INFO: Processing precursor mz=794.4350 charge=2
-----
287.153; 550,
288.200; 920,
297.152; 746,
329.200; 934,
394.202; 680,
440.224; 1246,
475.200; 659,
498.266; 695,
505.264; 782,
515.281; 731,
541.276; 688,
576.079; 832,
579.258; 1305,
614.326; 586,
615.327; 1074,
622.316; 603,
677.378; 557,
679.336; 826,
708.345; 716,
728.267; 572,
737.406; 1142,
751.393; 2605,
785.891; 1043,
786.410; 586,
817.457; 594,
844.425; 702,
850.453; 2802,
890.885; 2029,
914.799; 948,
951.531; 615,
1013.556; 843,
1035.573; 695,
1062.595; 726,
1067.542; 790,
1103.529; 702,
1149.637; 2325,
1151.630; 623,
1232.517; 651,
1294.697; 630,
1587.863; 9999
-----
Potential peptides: {"PNNLSLVVHGPGDLR": "90%"}
Mods: none; Elemental formula: C69H114N22O21; Theoretical neutral mass: 1586.8529 Da; Error: +1.6 ppm; Cleavages seen: 6 of 14; Organism: Homo sapiens; Neutral mass: 1586.855 Da; Stretches of unproven order: P1-L4, L6-V7, G10-D13, L14-R15
Peak annotations:
-----
287.153; 550 "none",
288.200; 920 "y2",
297.152; 746 "none",
329.200; 934 "none",
394.202; 680 "none",
440.224; 1246 "none",
475.200; 659 "none",
498.266; 695 "none",
505.264; 782 "none",
515.281; 731 "none",
541.276; 688 "none",
576.079; 832 "none",
579.258; 1305 "none",
614.326; 586 "y6",
615.327; 1074 "none",
622.316; 603 "b6-NH3",
677.378; 557 "none",
679.336; 826 "none",
708.345; 716 "none",
728.267; 572 "none",
737.406; 1142 "y14-NH3^2",
751.393; 2605 "y7",
785.891; 1043 "none",
786.410; 586 "none",
817.457; 594 "none",
844.425; 702 "none",
850.453; 2802 "y8",
890.885; 2029 "none",
914.799; 948 "none",
951.531; 615 "none",
1013.556; 843 "b10-H2O",
1035.573; 695 "none",
1062.595; 726 "y10",
1067.542; 790 "none",
1103.529; 702 "none",
1149.637; 2325 "y11",
1151.630; 623 "none",
1232.517; 651 "none",
1294.697; 630 "none",
1587.863; 9999 "precursor"
-----

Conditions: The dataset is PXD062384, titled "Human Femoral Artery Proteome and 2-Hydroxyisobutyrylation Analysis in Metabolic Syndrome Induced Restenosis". The specimen is from Homo sapiens. Cleavage enzyme: trypsin. The instrument used was timsTOF Pro. Charge deconvolution was applied to those fragments whose charge was readable.